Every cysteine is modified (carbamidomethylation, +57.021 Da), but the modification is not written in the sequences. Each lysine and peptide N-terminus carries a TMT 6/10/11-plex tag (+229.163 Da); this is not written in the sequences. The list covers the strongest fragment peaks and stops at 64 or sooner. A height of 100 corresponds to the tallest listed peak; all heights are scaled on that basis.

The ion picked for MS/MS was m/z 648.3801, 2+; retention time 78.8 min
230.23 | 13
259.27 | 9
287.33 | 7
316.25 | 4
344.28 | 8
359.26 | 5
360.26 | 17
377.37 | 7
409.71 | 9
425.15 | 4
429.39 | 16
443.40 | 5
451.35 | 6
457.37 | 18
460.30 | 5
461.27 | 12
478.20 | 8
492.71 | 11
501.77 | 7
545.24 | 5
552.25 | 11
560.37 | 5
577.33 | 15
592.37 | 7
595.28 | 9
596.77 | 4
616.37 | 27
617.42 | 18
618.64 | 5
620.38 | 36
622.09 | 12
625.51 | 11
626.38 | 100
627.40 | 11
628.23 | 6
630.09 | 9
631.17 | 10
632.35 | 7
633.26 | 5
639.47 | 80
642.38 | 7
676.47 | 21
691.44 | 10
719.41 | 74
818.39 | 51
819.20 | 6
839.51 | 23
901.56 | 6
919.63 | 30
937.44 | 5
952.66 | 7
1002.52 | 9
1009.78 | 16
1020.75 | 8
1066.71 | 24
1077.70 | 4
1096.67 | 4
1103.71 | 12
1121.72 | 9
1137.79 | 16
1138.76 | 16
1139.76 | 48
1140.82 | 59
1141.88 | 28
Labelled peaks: 259.27 -> a1; 287.33 -> b1; 316.25 -> a2; 344.28 -> b2; 359.26 -> y3-H2O; 360.26 -> y3-NH3; 377.37 -> y3; 429.39 -> a3; 457.37 -> b3; 460.30 -> y4-H2O; 461.27 -> y4-NH3; 478.20 -> y4; 560.37 -> y5-NH3; 577.33 -> y5; 592.37 -> a4; 620.38 -> b4; 639.47 -> parent-H2O++; 676.47 -> y6; 691.44 -> a5; 719.41 -> b5; 839.51 -> y7; 901.56 -> b7-H2O; 919.63 -> b7; 952.66 -> y8; 1020.75 -> b8; 1103.71 -> b9-H2O; 1121.72 -> b9
Rank 1: GGLYVVTTTR
Reliability: firm, 99%
Calculated mass: 1294.7448 Da | Bond coverage: 9 of 9 | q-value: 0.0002 | From protein: Adaptor protein complex 4 (AP-4) (PAPYR_5907, A0ABQ8UJF9) | Order not fixed by the main ion series: none

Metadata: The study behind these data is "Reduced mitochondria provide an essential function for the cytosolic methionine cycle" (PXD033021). Sample from Paratrimastix pyriformis. Sample conditions: material: cells; tmt channels: differential centrifugation subcellular fractions (LOPIT). The peptides come from proteins digested with trypsin. Instrument: Orbitrap Fusion, CID. Fragment masses are of low resolution, good to about 0.5 m/z.